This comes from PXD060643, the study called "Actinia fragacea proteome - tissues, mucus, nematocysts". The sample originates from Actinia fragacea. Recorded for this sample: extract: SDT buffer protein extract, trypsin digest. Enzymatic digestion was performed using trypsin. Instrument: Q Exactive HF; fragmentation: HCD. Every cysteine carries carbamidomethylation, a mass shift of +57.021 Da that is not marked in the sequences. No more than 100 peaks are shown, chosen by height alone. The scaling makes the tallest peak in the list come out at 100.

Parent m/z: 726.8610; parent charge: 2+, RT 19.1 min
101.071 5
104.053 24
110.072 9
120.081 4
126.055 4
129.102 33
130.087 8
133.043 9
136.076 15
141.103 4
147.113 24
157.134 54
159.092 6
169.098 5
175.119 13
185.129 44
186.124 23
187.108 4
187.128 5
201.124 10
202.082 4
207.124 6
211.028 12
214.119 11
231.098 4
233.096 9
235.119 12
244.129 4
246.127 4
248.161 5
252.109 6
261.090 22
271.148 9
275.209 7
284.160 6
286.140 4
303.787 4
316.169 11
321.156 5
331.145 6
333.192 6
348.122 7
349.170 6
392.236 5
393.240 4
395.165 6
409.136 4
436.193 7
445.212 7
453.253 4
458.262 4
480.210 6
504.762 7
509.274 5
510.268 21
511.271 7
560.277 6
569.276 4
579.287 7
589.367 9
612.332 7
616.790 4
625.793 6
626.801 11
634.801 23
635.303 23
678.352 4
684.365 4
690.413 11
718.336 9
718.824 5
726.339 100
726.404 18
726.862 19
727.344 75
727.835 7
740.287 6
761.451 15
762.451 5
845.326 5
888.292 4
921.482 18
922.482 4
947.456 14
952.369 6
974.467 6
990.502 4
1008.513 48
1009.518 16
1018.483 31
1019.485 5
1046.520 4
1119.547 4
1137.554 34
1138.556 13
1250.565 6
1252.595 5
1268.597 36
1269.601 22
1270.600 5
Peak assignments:
147.113,y(1) +K
275.209,y(2) +K
589.367,y(5) +SNL
690.413,y(6) +T
761.451,y(7) +A
921.482,y(8) +C
1008.513,y(9) +S
504.762,y(9)++
1137.554,y(10) +E
1268.597,y(11) +M
634.801,y(11)++
185.129,b(2) +AI
316.169,b(3) +M
445.212,b(4) +E
129.102,y(1)-H2O
130.087,y(1)-NH3
990.502,y(9)-H2O
1119.547,y(10)-H2O
560.277,y(10)-H2O++
625.793,y(11)-H2O++
157.134,a(2)
726.862,parent++
202.082,internal SN
233.096,internal ME-CO
261.090,internal ME
348.122,internal MES
104.053,imm M
133.043,imm C(cam)
635.303,y(11)++ M+1
762.451,y(7) M+1
922.482,y(8) M+1
1009.518,y(9) M+1
1138.556,y(10) M+1
1269.601,y(11) M+1
1270.600,y(11) M+2
Hits:
  AIMESCATSNLKK, probable
Calculated monoisotopic mass: 1451.7112 Da
Matched intensity: 48%
Bonds covered: 9 of 12
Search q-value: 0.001
From protein: 10-formyltetrahydrofolate dehydrogenase (LOC116305890, A0A6P8IXC6)
Precursor neutral mass: 1451.707 Da